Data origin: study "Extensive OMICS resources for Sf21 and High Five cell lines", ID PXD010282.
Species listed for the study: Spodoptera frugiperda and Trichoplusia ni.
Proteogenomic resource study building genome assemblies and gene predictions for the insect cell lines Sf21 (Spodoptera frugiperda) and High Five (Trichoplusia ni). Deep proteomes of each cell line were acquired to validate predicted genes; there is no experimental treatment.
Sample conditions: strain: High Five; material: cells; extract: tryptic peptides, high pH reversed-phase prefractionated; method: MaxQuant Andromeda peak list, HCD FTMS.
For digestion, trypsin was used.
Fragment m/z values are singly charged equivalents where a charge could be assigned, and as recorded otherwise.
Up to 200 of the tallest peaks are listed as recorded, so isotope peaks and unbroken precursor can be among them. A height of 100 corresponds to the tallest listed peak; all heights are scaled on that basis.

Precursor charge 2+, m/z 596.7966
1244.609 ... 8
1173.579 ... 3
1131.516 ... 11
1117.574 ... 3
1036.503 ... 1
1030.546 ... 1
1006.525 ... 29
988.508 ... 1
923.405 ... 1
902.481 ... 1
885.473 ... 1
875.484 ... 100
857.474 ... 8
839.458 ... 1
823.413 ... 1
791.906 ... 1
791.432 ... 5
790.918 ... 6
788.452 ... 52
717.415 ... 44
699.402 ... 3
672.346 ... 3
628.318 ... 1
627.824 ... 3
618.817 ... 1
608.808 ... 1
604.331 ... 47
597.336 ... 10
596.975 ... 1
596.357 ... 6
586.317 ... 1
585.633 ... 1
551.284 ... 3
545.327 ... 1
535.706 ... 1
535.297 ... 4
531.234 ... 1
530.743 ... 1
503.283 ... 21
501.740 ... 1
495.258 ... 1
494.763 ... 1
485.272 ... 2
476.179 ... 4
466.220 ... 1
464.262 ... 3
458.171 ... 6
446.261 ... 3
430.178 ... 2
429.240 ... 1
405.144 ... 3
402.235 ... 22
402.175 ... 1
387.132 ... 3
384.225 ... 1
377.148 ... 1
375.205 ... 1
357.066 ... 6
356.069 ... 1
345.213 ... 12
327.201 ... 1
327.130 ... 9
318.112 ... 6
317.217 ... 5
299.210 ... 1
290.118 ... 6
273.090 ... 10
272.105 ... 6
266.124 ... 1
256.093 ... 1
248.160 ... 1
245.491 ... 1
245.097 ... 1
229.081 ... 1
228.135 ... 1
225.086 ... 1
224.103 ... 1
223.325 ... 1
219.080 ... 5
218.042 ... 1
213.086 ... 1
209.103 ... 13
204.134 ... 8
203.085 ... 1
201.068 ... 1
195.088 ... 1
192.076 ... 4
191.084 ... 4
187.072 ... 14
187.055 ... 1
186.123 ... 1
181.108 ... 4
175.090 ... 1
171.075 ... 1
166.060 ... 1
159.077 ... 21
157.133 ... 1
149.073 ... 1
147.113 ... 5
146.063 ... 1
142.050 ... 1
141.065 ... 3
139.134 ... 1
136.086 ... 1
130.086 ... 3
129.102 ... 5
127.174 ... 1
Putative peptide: N(+0.98)AMSAITTGPTK
Confidence: 98%
Modified residues: deamidation on N1 | Precursor mass error: -1.6 ppm | Share of listed intensity explained: 70% | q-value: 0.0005 | From protein: THO complex subunit 4 isoform X1 (LOC113499040, A0A7E5W3G4) | Position in protein: 100-111 | Protein's organism: Trichoplusia ni
Peak assignments:
* 129.102 = y1-H2O+
* 130.086 = y1-NH3+
* 147.113 = y1+
* 159.077 = a2+
* 175.090 = internal-AM-CO
* 187.072 = b2+
* 191.084 = internal-MS-CO
* 201.068 = internal-MS-H2O
* 203.085 = internal-AM
* 219.080 = internal-MS
* 248.160 = y2+
* 290.118 = a3+
* 318.112 = b3+
* 327.201 = y3-H2O+
* 345.213 = y3+
* 377.148 = a4+
* 384.225 = y4-H2O+
* 387.132 = b4-H2O+
* 402.235 = y4+
* 405.144 = b4+
* 429.240 = y9-H2O++
* 458.171 = b5-H2O+
* 476.179 = b5+
* 485.272 = y5-H2O+
* 494.763 = y10-H2O++
* 503.283 = y5+
* 586.317 = y6-H2O+
* 604.331 = y6+
* 699.402 = y7-H2O+
* 717.415 = y7+
* 788.452 = y8+
* 857.474 = y9-H2O+
* 875.484 = y9+
* 988.508 = y10-H2O+
* 1006.525 = y10+